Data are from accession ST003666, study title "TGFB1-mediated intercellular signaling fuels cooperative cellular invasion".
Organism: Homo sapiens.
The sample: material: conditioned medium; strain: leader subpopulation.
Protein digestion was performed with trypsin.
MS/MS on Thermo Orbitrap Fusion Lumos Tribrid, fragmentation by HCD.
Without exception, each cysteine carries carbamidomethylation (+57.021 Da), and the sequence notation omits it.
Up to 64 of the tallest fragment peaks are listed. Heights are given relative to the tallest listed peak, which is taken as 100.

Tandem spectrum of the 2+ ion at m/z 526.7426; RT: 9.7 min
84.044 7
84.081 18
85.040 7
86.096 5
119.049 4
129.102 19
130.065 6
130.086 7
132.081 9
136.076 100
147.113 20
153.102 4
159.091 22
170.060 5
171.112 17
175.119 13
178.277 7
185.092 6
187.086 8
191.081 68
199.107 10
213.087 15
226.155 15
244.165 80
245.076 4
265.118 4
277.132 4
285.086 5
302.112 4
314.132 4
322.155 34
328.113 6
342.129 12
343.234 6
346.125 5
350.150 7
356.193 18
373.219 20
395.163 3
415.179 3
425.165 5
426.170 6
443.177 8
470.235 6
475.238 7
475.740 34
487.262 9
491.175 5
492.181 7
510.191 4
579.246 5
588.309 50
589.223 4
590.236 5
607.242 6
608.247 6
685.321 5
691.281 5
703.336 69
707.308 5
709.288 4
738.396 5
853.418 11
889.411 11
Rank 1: YWDTNPTR
How sure: 99%
Close rivals: none found
Modifications: none
Elemental formula: C47H65N13O15
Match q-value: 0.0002
Protein's organism: Homo sapiens
Precursor neutral mass: 1051.471 Da
Specificity: one end was not made by the enzyme
Order not fixed by the main ion series: P6-T7
Peak annotations:
mz,ion
175.119,y1+
373.219,y3+
487.262,y4+
588.309,y5+
703.336,y6+
889.411,y7+
350.150,b2+
356.193,y3-NH3+
470.235,y4-NH3+
685.321,y6-H2O+
322.155,a2+
171.112,int PT-CO
199.107,int PT
302.112,int WD
136.076,immonium Y
159.091,immonium W